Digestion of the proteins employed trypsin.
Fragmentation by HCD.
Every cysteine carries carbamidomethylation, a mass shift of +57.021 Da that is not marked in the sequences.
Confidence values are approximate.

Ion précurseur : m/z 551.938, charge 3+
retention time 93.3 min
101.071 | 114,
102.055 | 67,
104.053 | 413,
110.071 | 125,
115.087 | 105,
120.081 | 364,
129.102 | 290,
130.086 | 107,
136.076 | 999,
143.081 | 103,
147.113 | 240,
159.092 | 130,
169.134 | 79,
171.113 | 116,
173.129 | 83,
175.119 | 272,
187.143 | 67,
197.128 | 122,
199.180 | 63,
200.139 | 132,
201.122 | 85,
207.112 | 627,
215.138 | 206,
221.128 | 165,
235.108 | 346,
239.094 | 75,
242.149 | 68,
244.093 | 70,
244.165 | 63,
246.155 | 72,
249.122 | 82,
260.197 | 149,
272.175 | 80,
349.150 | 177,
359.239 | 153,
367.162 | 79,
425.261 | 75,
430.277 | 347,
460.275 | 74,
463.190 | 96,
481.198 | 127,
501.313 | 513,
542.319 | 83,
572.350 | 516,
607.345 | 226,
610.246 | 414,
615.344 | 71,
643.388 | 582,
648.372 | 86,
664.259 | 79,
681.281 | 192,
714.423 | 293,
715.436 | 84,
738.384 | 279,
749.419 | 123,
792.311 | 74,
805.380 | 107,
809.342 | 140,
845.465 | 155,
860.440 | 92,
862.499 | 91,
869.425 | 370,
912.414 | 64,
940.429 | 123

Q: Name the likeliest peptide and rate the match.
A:
1. [Gln->pyro-Glu]-QGPTNEAQMAAAAALAR (confident, 99%)

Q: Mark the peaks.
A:
101.071 imm(Q)
102.055 imm(E)
104.053 imm(M)
175.119 y1
246.155 y2
349.150 b4-H2O
359.239 y3
367.162 b4
430.277 y4
463.190 b5-H2O
501.313 y5
572.350 y6
610.246 b6
643.388 y7
664.259 b7-NH3
681.281 b7
714.423 y8
792.311 b8-NH3
809.342 b8
845.465 y9